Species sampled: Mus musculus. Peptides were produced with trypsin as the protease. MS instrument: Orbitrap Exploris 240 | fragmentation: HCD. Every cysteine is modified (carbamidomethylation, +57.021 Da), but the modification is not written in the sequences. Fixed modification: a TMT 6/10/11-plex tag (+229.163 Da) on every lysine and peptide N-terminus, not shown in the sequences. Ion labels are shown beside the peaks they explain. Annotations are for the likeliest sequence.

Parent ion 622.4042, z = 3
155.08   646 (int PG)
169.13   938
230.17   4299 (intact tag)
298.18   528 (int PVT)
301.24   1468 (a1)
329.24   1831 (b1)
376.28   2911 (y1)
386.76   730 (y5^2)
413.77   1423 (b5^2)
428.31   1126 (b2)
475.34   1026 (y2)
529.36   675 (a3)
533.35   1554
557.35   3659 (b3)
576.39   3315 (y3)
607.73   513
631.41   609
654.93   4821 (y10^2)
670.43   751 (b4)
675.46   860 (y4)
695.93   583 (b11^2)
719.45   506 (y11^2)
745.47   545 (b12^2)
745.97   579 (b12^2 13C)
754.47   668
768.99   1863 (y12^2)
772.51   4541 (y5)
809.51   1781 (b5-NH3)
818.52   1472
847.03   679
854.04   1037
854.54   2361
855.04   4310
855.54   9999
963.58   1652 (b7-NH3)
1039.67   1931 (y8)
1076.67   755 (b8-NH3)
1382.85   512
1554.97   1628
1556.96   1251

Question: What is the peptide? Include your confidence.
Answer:
1. VVEIRPGLPVTVK [almost certain]

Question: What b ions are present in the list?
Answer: b1, b2, b3, b4, b5, b11 and b12.

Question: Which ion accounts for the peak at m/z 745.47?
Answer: The identity of the m/z 745.47 peak is b12^2: the first 12 residues (VVEIRPGLPVTV), charge 2+.

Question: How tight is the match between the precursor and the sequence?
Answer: Calc. m/z 622.4045, error -0.4 ppm.